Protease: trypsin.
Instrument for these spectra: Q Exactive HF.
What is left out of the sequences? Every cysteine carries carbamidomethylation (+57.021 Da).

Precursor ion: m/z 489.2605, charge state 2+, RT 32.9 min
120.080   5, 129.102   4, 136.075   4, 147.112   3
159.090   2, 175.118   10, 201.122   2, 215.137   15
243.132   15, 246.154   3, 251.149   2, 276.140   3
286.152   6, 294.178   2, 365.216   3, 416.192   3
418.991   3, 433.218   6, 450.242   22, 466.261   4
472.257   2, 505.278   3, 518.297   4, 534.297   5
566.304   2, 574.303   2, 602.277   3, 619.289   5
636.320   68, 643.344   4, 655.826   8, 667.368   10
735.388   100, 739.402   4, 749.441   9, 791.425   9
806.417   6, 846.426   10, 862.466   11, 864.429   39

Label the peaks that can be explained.
Imm-F at 120.08; Imm-W at 159.09; y1 at 175.12; a2 at 215.14; b2 at 243.13; y2-17 at 286.15; y3-17 at 433.22; y3 at 450.24; y4-17 at 619.29; y4 at 636.32; y5 at 735.39; y6-18 at 846.43; y6 at 864.43

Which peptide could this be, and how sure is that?
LEVWFQR
How sure: 99%

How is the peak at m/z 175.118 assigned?
The signal at m/z 175.118 corresponds to y1, namely the last residue (R), charge 1+.

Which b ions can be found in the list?
b2.